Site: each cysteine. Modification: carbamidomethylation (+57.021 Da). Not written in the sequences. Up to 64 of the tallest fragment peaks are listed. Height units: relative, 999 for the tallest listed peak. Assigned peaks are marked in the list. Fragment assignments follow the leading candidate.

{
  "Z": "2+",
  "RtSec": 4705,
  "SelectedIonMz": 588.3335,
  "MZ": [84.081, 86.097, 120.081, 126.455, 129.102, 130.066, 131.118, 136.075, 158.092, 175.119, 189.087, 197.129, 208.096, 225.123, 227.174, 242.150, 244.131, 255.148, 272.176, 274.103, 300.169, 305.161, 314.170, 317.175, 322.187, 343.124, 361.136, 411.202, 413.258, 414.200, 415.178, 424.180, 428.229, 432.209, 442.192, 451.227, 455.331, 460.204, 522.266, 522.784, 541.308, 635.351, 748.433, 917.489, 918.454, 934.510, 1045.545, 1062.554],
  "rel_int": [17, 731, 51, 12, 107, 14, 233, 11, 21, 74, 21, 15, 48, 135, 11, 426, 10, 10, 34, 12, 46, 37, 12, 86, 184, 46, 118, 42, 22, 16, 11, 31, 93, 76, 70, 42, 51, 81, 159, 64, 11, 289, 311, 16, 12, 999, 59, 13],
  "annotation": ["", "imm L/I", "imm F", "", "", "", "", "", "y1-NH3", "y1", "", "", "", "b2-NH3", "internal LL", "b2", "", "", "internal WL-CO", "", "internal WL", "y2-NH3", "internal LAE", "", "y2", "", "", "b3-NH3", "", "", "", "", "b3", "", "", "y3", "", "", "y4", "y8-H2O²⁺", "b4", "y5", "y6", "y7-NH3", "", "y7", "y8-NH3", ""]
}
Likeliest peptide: IQWLLAEFR
Probability: 0.99
Alternatives: none close
Modifications: none
Formula: C57H86N14O13
Calculated mass: 1174.6499 Da
Bond coverage: 7 of 8
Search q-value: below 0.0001
Protein match: Prion-inhibition and propagation HeLo domain-containing protein (SMACR_03871, A0A8S8ZK48)
Protein's organism: Sordaria macrospora
Observed mass: 1174.652 Da
Order taken from the database: I1-Q2

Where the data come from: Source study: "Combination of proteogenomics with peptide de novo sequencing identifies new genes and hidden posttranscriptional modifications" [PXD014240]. The sample under study is from Sordaria macrospora. enzyme=trypsin.